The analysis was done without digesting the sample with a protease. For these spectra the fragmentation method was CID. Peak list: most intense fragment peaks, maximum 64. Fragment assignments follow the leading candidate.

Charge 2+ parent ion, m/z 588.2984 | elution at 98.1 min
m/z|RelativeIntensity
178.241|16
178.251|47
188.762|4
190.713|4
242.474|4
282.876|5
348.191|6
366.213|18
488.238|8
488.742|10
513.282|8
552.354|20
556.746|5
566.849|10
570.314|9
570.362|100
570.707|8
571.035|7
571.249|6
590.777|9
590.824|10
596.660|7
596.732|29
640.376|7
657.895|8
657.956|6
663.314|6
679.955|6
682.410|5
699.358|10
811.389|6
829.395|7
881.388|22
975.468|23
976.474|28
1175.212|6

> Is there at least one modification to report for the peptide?
No, nothing to report.

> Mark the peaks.
366.213: y3 +HPL
513.282: y4 +F
699.358: y5 +W
975.468: y7 +FE
488.238: y7++
348.191: b3 +SLF
663.314: b5 +EW
976.474: y7 isotope

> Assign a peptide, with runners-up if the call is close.
SLFEWFHPL
Confidence in the match: 0.99
Next best: none in contention